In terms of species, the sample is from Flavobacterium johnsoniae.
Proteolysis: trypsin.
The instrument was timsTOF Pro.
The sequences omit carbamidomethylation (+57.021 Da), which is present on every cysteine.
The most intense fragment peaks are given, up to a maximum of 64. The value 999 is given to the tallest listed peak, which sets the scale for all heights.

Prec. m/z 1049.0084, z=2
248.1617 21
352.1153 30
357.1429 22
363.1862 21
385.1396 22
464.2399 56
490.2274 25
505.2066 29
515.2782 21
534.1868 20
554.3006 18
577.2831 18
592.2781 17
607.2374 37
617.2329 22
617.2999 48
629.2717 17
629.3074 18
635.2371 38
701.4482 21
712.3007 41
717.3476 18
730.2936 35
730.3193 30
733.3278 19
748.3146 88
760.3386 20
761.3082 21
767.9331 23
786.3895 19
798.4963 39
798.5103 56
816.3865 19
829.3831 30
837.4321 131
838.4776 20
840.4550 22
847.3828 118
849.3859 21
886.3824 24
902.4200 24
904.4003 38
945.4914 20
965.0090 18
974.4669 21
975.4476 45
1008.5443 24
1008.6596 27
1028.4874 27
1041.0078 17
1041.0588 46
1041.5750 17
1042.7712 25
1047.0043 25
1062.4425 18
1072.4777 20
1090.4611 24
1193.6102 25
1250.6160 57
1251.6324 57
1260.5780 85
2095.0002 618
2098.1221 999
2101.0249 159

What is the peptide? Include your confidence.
{"TESGEMIVGAN[+0.9840]GLPLYTDTK": "confident"}

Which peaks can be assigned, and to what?
y2 = 248.16, b4-18 = 357.14, y3 = 363.19, y4 = 464.24, a6 = 607.24, b6-18 = 617.23, y12-17^2+ = 617.30, b6 = 635.24, b7-18 = 730.32, b7 = 748.31, b8-18 = 829.38, y7 = 837.43, b8 = 847.38, b9-18 = 886.38, b9 = 904.40, b10 = 975.45, b11-18 = 1072.48, b11 = 1090.46, y11 = 1193.61, y12 = 1250.62, b13 = 1260.58

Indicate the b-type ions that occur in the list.
b6, b7, b8, b9, b10, b11 and b13.

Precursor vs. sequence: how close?
Referenced to the computed m/z of 1049.0065, the error is +1.9 ppm.

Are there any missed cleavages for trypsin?
The peptide contains none.